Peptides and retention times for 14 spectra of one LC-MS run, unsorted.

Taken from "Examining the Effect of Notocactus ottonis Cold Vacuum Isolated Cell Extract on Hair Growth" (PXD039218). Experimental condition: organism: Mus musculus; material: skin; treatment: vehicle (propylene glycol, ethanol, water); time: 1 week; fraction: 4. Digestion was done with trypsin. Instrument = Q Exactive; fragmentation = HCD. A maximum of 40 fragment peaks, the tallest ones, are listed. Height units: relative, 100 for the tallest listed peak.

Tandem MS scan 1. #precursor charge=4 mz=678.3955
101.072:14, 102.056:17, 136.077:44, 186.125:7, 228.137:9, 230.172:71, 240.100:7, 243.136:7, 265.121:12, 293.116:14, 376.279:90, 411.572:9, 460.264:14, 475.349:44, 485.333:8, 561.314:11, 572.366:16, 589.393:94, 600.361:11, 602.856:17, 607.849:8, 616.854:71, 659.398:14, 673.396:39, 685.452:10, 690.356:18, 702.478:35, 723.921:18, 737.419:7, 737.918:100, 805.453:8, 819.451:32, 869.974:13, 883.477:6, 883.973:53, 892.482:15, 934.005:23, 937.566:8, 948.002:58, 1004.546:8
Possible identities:
1. (tmt)-TETEGQK(tmt)LEYEQLLNVK(tmt) isolated at M+1 0.90
Assigned peaks:
mz,ion
376.279,y1+
475.349,y2+
589.393,y3+
702.478,y4+
460.264,b2+
561.314,b3+
690.356,b4+
616.854,b7++
673.396,b8++
737.918,b9++
819.451,b10++
883.973,b11++
948.002,b12++
1004.546,b13++
572.366,y3-NH3+
685.452,y4-NH3+
607.849,b7-H2O++
228.137,int LN
243.136,int LE
265.121,int EY-CO
293.116,int EY
101.072,imm. Q
102.056,imm. E
136.077,imm. Y
230.172,cleaved tag
Recorded at 67.3 min

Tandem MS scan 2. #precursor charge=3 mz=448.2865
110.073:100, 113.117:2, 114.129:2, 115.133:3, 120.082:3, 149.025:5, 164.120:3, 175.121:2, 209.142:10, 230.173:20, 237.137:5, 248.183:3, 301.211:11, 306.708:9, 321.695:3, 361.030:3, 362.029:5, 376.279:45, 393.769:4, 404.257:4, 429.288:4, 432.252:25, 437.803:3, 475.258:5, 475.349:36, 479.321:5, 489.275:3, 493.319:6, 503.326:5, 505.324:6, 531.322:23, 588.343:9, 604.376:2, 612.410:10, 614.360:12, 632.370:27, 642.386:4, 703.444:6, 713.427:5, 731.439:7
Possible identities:
1. (tmt)-AMVTVHVK(tmt) 0.99
Assigned peaks:
mz,ion
376.279,y1+
475.349,y2+
612.410,y3+
306.708,y3++
301.211,b1+
432.252,b2+
531.322,b3+
632.370,b4+
731.439,b5+
614.360,b4-H2O+
713.427,b5-H2O+
404.257,a2+
503.326,a3+
604.376,a4+
703.444,a5+
209.142,int VH-CO
237.137,int VH
110.073,imm. H
230.173,cleaved tag
Recorded at 33.5 min

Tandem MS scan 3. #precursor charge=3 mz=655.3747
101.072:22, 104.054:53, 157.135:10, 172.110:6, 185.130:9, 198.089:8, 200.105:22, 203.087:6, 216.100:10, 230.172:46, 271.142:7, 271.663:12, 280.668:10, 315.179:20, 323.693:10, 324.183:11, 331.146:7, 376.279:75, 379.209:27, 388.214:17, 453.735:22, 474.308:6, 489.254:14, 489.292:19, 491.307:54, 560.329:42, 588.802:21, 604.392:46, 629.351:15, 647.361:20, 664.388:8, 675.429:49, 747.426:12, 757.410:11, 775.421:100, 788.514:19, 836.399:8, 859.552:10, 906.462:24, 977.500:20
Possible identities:
1. (tmt)-GTTASQMAQALALDK(tmt) 0.99
Assigned peaks:
mz,ion
376.279,y1+
491.307,y2+
604.392,y3+
675.429,y4+
788.514,y5+
859.552,y6+
489.292,b3+
560.329,b4+
647.361,b5+
775.421,b6+
906.462,b7+
977.500,b8+
629.351,b5-H2O+
757.410,b6-H2O+
747.426,a6+
157.135,int AL-CO
172.110,int AQ-CO
185.130,int AL
198.089,int SQ-H2O
200.105,int AQ
203.087,int MA
216.100,int SQ
271.142,int AQA
331.146,int QMA
101.072,imm. Q
104.054,imm. M
230.172,cleaved tag
Recorded at 71.2 min

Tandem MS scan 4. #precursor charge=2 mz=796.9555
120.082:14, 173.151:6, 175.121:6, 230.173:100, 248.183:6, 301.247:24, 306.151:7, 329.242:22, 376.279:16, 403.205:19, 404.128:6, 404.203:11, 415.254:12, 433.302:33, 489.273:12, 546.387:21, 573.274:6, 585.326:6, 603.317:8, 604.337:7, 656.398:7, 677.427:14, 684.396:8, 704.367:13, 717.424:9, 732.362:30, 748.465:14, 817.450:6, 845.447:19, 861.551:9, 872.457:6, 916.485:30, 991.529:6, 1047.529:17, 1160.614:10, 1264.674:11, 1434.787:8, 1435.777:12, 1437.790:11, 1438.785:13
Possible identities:
1. (tmt)-VC(cam)NELAMLGK(tmt) 0.99
Assigned peaks:
mz,ion
376.279,y1+
433.302,y2+
546.387,y3+
677.427,y4+
748.465,y5+
861.551,y6+
1264.674,y9+
329.242,b1+
489.273,b2+
603.317,b3+
732.362,b4+
845.447,b5+
916.485,b6+
1047.529,b7+
1160.614,b8+
301.247,a1+
704.367,a4+
817.450,a5+
404.128,int C(cam)NE
230.173,cleaved tag
Recorded at 70.7 min

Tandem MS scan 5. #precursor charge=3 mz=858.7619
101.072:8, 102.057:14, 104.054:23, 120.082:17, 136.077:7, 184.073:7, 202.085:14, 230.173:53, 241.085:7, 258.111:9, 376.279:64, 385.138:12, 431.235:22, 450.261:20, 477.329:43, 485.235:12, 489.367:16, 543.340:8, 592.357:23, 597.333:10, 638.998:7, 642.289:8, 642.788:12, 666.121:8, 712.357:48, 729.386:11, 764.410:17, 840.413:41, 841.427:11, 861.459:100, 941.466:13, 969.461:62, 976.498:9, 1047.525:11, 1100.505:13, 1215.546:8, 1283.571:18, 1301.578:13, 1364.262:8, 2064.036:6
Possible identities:
1. (tmt)-GYFDQEMNSILADPGDDTK(tmt) 0.99
Assigned peaks:
mz,ion
376.279,y1+
477.329,y2+
592.357,y3+
764.410,y5+
861.459,y6+
431.235,y6++
976.498,y7+
1047.525,y8+
450.261,b2+
597.333,b3+
712.357,b4+
840.413,b5+
969.461,b6+
1100.505,b7+
1301.578,b9+
729.386,y12-NH3++
1283.571,b9-H2O+
941.466,a6+
184.073,int NS-H2O
202.085,int NS
258.111,int QE
385.138,int DPGD
101.072,imm. Q
102.057,imm. E
104.054,imm. M
120.082,imm. F
136.077,imm. Y
230.173,cleaved tag
Recorded at 92.3 min

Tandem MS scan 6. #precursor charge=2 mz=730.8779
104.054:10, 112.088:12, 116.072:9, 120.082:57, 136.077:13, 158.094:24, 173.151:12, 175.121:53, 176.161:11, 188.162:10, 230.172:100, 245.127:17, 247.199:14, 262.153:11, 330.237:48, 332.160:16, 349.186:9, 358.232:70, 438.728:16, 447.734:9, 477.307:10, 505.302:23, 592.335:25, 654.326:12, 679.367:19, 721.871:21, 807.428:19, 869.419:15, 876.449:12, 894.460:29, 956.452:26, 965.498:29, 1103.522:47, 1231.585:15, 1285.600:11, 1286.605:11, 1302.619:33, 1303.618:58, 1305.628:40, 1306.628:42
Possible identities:
1. (tmt)-QFSSQSAFSSR 0.99
Assigned peaks:
mz,ion
175.121,y1+
262.153,y2+
349.186,y3+
654.326,y6+
869.419,y8+
956.452,y9+
1103.522,y10+
358.232,b1+
505.302,b2+
592.335,b3+
679.367,b4+
807.428,b5+
894.460,b6+
965.498,b7+
158.094,y1-NH3+
245.127,y2-NH3+
332.160,y3-NH3+
876.449,b6-H2O+
330.237,a1+
477.307,a2+
721.871,p-H2O++
112.088,imm. R-NH3
120.082,imm. F
230.172,cleaved tag
Recorded at 35.0 min

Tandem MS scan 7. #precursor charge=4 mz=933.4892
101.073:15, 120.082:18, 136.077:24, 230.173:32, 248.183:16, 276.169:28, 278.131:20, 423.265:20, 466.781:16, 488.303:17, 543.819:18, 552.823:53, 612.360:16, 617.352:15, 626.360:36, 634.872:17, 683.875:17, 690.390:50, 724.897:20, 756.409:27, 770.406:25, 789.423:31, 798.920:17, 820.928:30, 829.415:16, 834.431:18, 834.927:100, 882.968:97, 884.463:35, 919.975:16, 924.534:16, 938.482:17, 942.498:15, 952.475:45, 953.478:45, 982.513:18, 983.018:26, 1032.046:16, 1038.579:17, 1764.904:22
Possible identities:
1. (tmt)-EK(tmt)ESATFQC(cam)EVAQPATEAAWFK(tmt)EETR 0.99
Assigned peaks:
mz,ion
276.169,y2+
1038.579,y6+
683.875,y9++
798.920,y11++
834.431,y12++
1764.904,y13+
882.968,y13++
982.513,y15++
1032.046,y16++
423.265,b3++
466.781,b4++
552.823,b6++
626.360,b7++
690.390,b8++
770.406,b9++
834.927,b10++
884.463,b11++
919.975,b12++
938.482,y14-NH3++
543.819,b6-H2O++
617.352,b7-H2O++
101.073,imm. Q
120.082,imm. F
230.173,cleaved tag
983.018,y15++ isotope
Recorded at 66.8 min

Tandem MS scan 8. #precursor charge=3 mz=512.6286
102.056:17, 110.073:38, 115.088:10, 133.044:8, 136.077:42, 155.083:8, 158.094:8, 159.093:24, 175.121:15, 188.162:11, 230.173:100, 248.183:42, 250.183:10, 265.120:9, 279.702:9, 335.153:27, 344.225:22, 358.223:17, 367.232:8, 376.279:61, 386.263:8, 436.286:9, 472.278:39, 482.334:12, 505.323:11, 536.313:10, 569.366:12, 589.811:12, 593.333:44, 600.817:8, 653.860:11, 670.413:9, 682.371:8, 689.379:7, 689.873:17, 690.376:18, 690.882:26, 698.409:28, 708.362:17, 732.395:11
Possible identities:
1. (tmt)-LRSEIDGC(cam)K(tmt) 0.99
Assigned peaks:
mz,ion
376.279,y1+
536.313,y2+
593.333,y3+
708.362,y4+
250.183,b2++
358.223,b4++
472.278,b6++
482.334,b2-NH3+
569.366,b3-NH3+
698.409,b4-NH3+
102.056,imm. E
133.044,imm. C(cam)
230.173,cleaved tag
Recorded at 28.6 min

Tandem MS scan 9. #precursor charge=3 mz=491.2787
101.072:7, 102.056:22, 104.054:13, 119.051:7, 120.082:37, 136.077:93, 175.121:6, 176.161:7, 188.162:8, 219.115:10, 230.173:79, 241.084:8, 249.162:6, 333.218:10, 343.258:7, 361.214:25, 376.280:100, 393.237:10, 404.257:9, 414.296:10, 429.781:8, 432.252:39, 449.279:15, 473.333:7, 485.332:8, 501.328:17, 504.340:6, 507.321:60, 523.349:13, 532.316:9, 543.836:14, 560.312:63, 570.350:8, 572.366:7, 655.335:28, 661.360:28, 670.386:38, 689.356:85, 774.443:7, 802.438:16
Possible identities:
1. (tmt)-MAQELYMK(tmt) 0.99
Assigned peaks:
mz,ion
376.280,y1+
507.321,y2+
670.386,y3+
361.214,b1+
432.252,b2+
560.312,b3+
689.356,b4+
802.438,b5+
333.218,a1+
404.257,a2+
532.316,a3+
661.360,a4+
774.443,a5+
101.072,imm. Q
102.056,imm. E
104.054,imm. M
136.077,imm. Y
230.173,cleaved tag
Recorded at 56.9 min

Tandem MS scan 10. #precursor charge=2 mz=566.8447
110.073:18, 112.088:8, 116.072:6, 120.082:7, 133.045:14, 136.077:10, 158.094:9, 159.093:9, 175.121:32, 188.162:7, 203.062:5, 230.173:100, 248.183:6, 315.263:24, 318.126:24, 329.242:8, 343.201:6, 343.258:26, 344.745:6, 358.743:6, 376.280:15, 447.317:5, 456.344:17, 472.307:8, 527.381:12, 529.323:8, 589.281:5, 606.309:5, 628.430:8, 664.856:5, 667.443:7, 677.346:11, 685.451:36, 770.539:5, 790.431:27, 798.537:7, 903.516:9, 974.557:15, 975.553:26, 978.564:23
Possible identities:
1. (tmt)-ILATGIC(cam)R 0.99
Assigned peaks:
mz,ion
175.121,y1+
606.309,y5+
677.346,y6+
790.431,y7+
343.258,b1+
456.344,b2+
527.381,b3+
628.430,b4+
685.451,b5+
798.537,b6+
158.094,y1-NH3+
318.126,y2-NH3+
589.281,y5-NH3+
667.443,b5-H2O+
315.263,a1+
770.539,a6+
343.201,int LATG
112.088,imm. R-NH3
133.045,imm. C(cam)
230.173,cleaved tag
Recorded at 47.0 min

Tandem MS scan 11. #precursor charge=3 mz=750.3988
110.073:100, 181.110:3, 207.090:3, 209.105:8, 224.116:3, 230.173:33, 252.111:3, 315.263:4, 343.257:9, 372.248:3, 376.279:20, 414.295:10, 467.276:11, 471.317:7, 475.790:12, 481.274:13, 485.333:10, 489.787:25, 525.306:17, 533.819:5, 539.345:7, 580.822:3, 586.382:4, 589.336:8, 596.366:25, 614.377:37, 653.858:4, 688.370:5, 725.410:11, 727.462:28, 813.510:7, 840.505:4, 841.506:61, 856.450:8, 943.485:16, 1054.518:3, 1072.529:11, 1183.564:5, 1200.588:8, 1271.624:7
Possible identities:
1. (tmt)-LAAELNHAQESMEGYK(tmt) 0.99
Assigned peaks:
mz,ion
376.279,y1+
539.345,y2+
596.366,y3+
725.410,y4+
856.450,y5+
943.485,y6+
1072.529,y7+
1200.588,y8+
1271.624,y9+
343.257,b1+
414.295,b2+
485.333,b3+
614.377,b4+
727.462,b5+
841.506,b6+
489.787,b7++
525.306,b8++
589.336,b9++
653.858,b10++
1054.518,y7-H2O+
1183.564,y8-NH3+
481.274,b7-NH3++
580.822,b9-NH3++
688.370,b11-H2O++
315.263,a1+
586.382,a4+
813.510,a6+
181.110,int HA-CO
209.105,int HA
224.116,int NH-CO
252.111,int NH
110.073,imm. H
230.173,cleaved tag
Recorded at 60.8 min

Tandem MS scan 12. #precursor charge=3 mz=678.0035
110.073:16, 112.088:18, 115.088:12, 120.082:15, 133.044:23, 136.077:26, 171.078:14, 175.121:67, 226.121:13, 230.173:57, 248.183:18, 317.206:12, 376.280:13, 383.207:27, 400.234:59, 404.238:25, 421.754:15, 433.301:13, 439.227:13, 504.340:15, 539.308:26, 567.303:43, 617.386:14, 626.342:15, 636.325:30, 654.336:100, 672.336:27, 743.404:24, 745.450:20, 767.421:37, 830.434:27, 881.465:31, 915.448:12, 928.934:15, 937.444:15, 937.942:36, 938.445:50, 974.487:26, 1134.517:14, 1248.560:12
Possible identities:
1. (tmt)-SSYSLNC(cam)GSSGFRPQR 0.90
Assigned peaks:
mz,ion
175.121,y1+
400.234,y3+
317.206,b1+
404.238,b2+
567.303,b3+
654.336,b4+
767.421,b5+
881.465,b6+
383.207,y3-NH3+
743.404,y6-NH3+
830.434,y7-NH3+
974.487,y9-NH3+
1134.517,y10-NH3+
1248.560,y11-NH3+
636.325,b4-H2O+
539.308,a3+
626.342,a4+
672.336,p-NH3+++
226.121,int PQ
112.088,imm. R-NH3
120.082,imm. F
133.044,imm. C(cam)
136.077,imm. Y
230.173,cleaved tag
Recorded at 30.0 min

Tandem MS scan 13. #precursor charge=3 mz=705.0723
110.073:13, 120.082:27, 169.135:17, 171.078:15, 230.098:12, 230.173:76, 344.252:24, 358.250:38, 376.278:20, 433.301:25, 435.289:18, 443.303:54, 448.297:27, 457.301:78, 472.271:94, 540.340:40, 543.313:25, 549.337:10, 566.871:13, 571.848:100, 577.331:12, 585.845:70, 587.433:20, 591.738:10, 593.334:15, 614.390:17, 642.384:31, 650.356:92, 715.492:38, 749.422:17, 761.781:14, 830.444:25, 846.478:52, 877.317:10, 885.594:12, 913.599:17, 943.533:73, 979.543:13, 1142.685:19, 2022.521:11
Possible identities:
1. (tmt)-K(tmt)QPTPC(cam)PPVGC(cam)GK(tmt) 0.99
Assigned peaks:
mz,ion
376.278,y1+
433.301,y2+
593.334,y3+
650.356,y4+
749.422,y5+
846.478,y6+
943.533,y7+
472.271,y7++
587.433,b1+
715.492,b2+
358.250,b2++
913.599,b4+
457.301,b4++
585.845,b6++
448.297,b4-H2O++
577.331,b6-NH3++
230.173,cleaved tag
Recorded at 28.1 min

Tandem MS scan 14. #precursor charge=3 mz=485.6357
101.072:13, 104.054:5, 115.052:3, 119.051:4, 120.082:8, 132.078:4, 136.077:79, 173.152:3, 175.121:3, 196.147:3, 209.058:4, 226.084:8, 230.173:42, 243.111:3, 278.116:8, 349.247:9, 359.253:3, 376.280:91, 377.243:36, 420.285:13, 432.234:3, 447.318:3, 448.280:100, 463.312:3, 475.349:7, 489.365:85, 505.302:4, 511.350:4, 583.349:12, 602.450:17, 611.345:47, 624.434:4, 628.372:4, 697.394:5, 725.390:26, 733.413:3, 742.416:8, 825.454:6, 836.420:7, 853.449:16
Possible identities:
1. (tmt)-FAYNQLIK(tmt) 0.99
Assigned peaks:
mz,ion
376.280,y1+
489.365,y2+
602.450,y3+
377.243,b1+
448.280,b2+
611.345,b3+
725.390,b4+
853.449,b5+
359.253,y1-NH3+
836.420,b5-NH3+
349.247,a1+
420.285,a2+
583.349,a3+
697.394,a4+
825.454,a5+
243.111,int NQ
278.116,int YN
101.072,imm. Q
120.082,imm. F
136.077,imm. Y
230.173,cleaved tag
Recorded at 67.4 min